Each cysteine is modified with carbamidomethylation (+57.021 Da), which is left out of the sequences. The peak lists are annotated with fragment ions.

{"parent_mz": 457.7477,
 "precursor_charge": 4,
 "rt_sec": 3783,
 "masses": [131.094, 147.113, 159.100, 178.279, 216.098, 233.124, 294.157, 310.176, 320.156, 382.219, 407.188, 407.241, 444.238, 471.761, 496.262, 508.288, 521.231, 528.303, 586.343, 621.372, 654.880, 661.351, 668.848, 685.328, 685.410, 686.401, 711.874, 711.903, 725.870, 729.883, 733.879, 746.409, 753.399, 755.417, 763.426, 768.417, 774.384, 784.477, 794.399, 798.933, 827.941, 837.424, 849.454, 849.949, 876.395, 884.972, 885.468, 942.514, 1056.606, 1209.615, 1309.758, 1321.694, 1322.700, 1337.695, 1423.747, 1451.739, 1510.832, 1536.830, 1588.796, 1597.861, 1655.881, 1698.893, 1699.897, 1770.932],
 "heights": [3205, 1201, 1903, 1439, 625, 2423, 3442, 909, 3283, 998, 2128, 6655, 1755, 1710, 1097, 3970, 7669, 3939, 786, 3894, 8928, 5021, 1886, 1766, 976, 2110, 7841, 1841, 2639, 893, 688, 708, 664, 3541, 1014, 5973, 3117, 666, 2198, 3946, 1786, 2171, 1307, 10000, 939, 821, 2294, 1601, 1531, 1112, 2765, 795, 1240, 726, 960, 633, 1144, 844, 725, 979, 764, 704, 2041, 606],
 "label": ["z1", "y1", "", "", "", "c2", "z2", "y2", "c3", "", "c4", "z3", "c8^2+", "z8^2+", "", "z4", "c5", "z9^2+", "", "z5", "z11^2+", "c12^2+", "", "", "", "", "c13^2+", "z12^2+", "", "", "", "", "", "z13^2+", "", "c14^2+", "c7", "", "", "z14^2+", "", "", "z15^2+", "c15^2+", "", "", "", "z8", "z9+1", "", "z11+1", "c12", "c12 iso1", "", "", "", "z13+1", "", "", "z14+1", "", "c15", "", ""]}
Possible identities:
#1 NTSSNRPLSPHLTIYK, 0.99
Modifications: none
Mass error: -1.2 ppm
Bond coverage: 12 of 15
From protein: Succinate dehydrogenase cytochrome b560 subunit, mitochondrial (Sdhc, Q9CZB0)
Precursor neutral mass: 1826.962 Da
Order not shown by the fragments: R6-P7, S9-H11

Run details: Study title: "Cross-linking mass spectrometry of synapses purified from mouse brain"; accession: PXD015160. Material from Mus musculus was analysed. Recorded for this sample: material: hippocampal synaptosomes; treatment: DSSO cross-linking. The enzyme used for digestion was trypsin. Fragmentation: ETD; instrument: LTQ Orbitrap.